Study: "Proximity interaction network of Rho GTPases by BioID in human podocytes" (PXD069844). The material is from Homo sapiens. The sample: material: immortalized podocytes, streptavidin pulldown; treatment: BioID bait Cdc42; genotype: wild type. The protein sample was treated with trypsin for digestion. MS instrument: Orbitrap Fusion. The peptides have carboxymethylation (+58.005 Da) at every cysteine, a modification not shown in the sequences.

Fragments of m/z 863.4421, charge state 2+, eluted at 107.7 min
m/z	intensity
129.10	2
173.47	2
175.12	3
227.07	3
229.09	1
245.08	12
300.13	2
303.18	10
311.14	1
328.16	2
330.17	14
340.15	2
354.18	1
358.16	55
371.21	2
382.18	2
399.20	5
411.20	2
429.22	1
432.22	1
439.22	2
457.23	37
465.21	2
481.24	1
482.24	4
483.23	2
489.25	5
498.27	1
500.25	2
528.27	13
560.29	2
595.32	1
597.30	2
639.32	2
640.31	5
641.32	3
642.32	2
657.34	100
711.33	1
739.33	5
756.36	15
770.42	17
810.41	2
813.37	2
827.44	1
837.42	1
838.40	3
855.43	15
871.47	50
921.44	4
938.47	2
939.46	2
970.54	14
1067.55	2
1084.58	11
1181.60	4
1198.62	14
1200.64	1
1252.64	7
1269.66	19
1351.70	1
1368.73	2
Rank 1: EDLVGPEVGASPQSGRK
Probability: 60%
Runners-up: none
Observed mass: 1724.870 Da
Ions assigned:
* 129.10 = y1-H2O
* 227.07 = b2-H2O
* 245.08 = b2
* 330.17 = a3
* 340.15 = b3-H2O
* 358.16 = b3
* 429.22 = internal QSGR
* 439.22 = b4-H2O
* 457.23 = b4
* 1252.64 = y13-NH3
* 1269.66 = y13
* 1351.70 = y14-NH3
* 1368.73 = y14